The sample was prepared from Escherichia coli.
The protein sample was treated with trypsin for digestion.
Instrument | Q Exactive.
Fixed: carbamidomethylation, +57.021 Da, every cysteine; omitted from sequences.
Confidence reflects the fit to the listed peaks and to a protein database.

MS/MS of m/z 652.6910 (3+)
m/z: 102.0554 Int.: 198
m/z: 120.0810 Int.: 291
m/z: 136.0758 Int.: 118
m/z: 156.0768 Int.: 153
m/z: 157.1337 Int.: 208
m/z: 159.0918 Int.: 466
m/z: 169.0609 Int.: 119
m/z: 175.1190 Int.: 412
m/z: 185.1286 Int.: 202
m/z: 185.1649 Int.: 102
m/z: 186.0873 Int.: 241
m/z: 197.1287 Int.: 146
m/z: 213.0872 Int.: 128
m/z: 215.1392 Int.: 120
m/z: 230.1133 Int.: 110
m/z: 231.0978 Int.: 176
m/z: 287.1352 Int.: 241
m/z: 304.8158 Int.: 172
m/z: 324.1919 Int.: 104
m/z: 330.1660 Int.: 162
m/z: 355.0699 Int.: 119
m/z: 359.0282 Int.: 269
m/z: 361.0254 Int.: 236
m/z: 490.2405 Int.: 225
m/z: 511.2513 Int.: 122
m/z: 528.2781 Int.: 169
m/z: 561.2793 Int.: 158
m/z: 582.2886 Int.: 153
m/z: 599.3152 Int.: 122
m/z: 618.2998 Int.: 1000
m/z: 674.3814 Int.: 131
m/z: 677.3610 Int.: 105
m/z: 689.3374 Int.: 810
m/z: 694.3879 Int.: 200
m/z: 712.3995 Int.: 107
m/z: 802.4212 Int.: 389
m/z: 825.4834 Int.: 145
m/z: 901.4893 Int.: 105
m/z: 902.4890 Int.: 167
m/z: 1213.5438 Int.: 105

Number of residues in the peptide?
It has 18 residues.

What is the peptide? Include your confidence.
ANTQLAIITEVLAGAWER [0.99]

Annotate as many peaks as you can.
102.0554 = immonium E, 157.1337 = int(LA-CO), 159.0918 = immonium W, 169.0609 = b2-NH3+, 175.1190 = y1+, 185.1286 = int(LA), 186.0873 = b2+, 197.1287 = int(IT-H2O), 213.0872 = int(TE-H2O), 215.1392 = int(IT), 230.1133 = int(TQ), 231.0978 = int(TE), 287.1352 = b3+, 330.1660 = int(TEV), 490.2405 = y3+, 511.2513 = b5-NH3+, 528.2781 = b5+, 561.2793 = y4+, 582.2886 = b6-NH3+, 599.3152 = b6+, 618.2998 = y5+, 689.3374 = y6+, 694.3879 = b7-H2O+, 712.3995 = b7+, 802.4212 = y7+, 825.4834 = b8+, 901.4893 = y8+

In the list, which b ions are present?
b2, b3, b5, b6, b7 and b8.